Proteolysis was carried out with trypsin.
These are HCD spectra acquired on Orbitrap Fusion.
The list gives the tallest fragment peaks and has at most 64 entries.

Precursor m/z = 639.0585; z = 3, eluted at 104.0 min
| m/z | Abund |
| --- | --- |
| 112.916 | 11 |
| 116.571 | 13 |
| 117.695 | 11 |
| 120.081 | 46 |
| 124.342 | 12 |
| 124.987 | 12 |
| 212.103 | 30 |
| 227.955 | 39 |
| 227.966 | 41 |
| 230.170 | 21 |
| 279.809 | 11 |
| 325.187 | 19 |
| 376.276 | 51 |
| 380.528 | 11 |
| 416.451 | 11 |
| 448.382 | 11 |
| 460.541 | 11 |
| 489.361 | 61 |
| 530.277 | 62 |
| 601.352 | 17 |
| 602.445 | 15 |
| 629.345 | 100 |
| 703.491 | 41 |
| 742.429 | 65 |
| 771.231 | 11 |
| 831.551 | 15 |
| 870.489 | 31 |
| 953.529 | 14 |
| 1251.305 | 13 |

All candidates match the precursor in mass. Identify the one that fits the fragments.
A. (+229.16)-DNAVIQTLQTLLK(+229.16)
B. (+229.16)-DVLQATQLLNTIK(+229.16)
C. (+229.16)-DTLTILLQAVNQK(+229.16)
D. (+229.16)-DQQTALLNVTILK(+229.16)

A, that is, (+229.16)-DNAVIQTLQTLLK(+229.16).

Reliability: almost certain
Assignments: [(230.170, "tag ion"), (376.276, "y1"), (489.361, "y2"), (530.277, "b3"), (601.352, "a4"), (602.445, "y3"), (629.345, "b4"), (703.491, "y4"), (742.429, "b5"), (831.551, "y5"), (870.489, "b6"), (953.529, "b7-H2O")]